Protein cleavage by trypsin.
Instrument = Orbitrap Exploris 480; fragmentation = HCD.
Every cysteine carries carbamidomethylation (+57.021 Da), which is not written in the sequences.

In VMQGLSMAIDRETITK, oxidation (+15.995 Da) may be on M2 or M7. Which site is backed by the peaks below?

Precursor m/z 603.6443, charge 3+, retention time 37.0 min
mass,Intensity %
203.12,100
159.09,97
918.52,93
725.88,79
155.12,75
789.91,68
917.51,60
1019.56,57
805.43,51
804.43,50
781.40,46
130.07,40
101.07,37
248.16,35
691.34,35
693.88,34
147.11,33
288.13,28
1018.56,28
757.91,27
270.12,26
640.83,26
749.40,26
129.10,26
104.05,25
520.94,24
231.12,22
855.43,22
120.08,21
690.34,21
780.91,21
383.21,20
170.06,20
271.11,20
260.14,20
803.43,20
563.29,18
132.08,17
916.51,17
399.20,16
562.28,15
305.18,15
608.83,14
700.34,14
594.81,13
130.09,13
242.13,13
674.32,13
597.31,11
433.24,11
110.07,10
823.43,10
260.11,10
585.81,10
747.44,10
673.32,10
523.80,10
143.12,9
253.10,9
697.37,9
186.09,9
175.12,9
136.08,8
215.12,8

The site turns out to be M7: VMQGLSM(ox)AIDRETITK. M7 fits y11^2 at 640.83, y13^2 at 725.88 and y14^2 at 789.91; the alternative, M2, fails to.

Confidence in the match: near certain
Peak labels: immonium Q (101.07), immonium M (104.05), y1-H2O (129.10), y1-NH3 (130.09), y1 (147.11), a2 (203.12), b2 (231.12), y2 (248.16), y9^2 (523.80), y10^2 (597.31), y11-CH4SO^2 (608.83), y11^2 (640.83), b12^2 (674.32), y13-CH4SO^2 (693.88), y12^2 (697.37), y13^2 (725.88), y6 (747.44), y14-CH4SO^2 (757.91), y14-H2O^2 (780.91), y14^2 (789.91), y15-CH4SO^2 (823.43), y15^2 (855.43)